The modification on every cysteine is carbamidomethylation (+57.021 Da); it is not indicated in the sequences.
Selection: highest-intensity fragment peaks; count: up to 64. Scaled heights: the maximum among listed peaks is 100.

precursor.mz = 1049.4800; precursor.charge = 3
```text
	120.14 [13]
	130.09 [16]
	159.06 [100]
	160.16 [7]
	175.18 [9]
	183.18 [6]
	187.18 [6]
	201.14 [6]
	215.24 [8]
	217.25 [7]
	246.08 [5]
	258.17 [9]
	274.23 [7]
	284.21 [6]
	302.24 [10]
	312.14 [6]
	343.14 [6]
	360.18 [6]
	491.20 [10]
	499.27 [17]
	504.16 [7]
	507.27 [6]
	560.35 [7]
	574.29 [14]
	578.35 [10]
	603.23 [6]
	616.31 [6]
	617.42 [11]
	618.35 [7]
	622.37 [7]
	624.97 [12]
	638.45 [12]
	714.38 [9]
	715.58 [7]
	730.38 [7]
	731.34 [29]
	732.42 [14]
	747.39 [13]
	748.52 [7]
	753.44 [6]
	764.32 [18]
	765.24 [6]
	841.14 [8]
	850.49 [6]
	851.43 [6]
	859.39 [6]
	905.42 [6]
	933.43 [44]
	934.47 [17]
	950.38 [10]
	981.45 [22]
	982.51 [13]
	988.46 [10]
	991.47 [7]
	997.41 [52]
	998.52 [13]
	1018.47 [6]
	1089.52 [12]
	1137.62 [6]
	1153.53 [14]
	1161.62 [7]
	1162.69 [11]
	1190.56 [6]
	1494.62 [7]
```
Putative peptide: LPMNFQPYDSDADWVITGVPFDM(+15.99)ATSGR
Posterior probability: 90%
PTMs: oxidation on M23
Chemical formula: C140H204N34O45S2
Mass error: +0.7 ppm
Intensity explained: 48%
Backbone bonds with an ion: 11 of 27
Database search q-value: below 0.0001
Stretches of unproven order: L1-F5, P7-Y8, D9-D13, V15-T17, G18-V19, P20-F21, A24-G27
What each peak is: 120.14: immonium F, 159.06: immonium W, 175.18: y1, 183.18: a2, 246.08: y5 2+, 302.24: b5 2+ or y3-NH3, 491.20: y5, 499.27: y9 2+, 603.23: b5, 638.45: y6, 714.38: b6-NH3, 731.34: b6, 732.42: b6 isotope, 753.44: y7, 841.14: b14 2+, 988.46: b17-H2O 2+, 991.47: b8, 997.41: y9, 998.52: y9 isotope, 1089.52: b9-NH3, 1153.53: y11, 1494.62: b13

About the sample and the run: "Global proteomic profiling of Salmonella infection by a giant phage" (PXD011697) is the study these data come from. The sample under study is from Salmonella phage SPN3US. Conditions of this sample: material: cells; medium: M9CA medium with glucose. The peptides result from digestion with trypsin. Which instrument? Orbitrap Fusion Lumos. Fragments were measured at unit resolution, so match them within 0.5 m/z.